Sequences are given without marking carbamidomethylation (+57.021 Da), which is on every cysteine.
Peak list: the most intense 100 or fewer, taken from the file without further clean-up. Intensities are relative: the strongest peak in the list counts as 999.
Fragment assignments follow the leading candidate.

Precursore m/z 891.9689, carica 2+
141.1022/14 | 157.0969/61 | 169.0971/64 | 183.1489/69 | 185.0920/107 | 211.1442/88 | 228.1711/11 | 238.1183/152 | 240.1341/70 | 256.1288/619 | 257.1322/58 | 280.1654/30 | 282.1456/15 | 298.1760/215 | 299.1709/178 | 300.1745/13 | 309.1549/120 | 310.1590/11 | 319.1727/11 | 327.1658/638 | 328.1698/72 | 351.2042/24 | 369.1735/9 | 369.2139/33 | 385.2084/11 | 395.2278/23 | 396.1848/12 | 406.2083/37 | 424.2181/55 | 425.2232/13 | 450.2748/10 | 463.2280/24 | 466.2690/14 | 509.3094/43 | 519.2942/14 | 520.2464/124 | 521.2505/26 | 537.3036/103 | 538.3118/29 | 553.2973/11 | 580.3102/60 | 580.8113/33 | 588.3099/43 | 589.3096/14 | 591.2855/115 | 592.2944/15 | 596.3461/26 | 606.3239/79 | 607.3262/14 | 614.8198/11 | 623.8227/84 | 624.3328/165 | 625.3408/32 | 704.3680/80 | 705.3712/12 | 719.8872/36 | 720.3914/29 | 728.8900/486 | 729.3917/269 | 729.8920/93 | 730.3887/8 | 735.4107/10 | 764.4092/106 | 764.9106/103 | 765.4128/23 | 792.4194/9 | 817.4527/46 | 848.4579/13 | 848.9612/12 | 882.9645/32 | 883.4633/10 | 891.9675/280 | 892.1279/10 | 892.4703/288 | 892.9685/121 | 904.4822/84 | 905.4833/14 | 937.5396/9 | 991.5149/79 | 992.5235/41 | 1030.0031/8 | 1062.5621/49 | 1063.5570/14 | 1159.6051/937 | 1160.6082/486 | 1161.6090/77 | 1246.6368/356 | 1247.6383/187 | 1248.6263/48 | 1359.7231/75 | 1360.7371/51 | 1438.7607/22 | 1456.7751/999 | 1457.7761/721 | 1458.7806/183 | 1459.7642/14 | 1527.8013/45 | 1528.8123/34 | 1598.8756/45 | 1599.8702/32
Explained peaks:
int(PA-CO) 141.1022
a2 157.0969
int(PA) 169.0971
int(PL-CO) 183.1489
b2 185.0920
int(PL) 211.1442
b3-H2O 238.1183
int(PAA) 240.1341
b3 256.1288
b3 M+1 257.1322
int(PLS-H2O) 280.1654
int(PLS) 298.1760
a4 299.1709
a4 M+1 300.1745
b4-H2O 309.1549
b4-H2O M+1 310.1590
y3 319.1727
b4 327.1658
b4 M+1 328.1698
int(APLS) 369.2139
int(PLSP) 395.2278
y4 406.2083
b5 424.2181
b5 M+1 425.2232
y5 463.2280
int(PLSPA) 466.2690
a6 509.3094
b6-H2O 519.2942
y6 520.2464
y6 M+1 521.2505
b6 537.3036
b6 M+1 538.3118
int(PLSPAS) 553.2973
y13 2+ 580.3102
y13 2+ M+1 580.8113
y7 591.2855
y7 M+1 592.2944
b7-H2O 606.3239
b7-H2O M+1 607.3262
y14-H2O 2+ 614.8198
y14 2+ 623.8227
b7 624.3328
b7 M+1 625.3408
y8 704.3680
y8 M+1 705.3712
y16-H2O 2+ 719.8872
y16-H2O 2+ M+1 720.3914
y16 2+ 728.8900
y16 2+ M+1 729.3917
y16 2+ M+2 729.8920
y16 2+ M+3 730.3887
y17 2+ 764.4092
y17 2+ M+1 764.9106
y17 2+ M+2 765.4128
b9 792.4194
y9 817.4527
y19 2+ 848.4579
y19 2+ M+1 848.9612
p-H2O 2+ 882.9645
p-H2O 2+ M+1 883.4633
p 2+ 891.9675
p 2+ M+1 892.4703
p 2+ M+2 892.9685
y10 904.4822
y10 M+1 905.4833
y11 991.5149
y11 M+1 992.5235
y12 1062.5621
y12 M+1 1063.5570
y13 1159.6051
y13 M+1 1160.6082
y13 M+2 1161.6090
y14 1246.6368
y14 M+1 1247.6383
y15 1359.7231
y15 M+1 1360.7371
y16-H2O 1438.7607
y16 1456.7751
y16 M+1 1457.7761
y16 M+2 1458.7806
y17 1527.8013
y17 M+1 1528.8123
Leading candidate: SPAAPLSPASSLLAGGSGSR [0.99]
Mods: none
Chemical formula: C75H127N23O27
Monoisotopic mass: 1781.9272 Da
Mass error: -2.2 ppm
Species: Homo sapiens
Neutral mass: 1781.923 Da
Stretches of unproven order: G18-R20

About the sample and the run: Species of origin: Homo sapiens. Protease: trypsin. Fragmentation | HCD.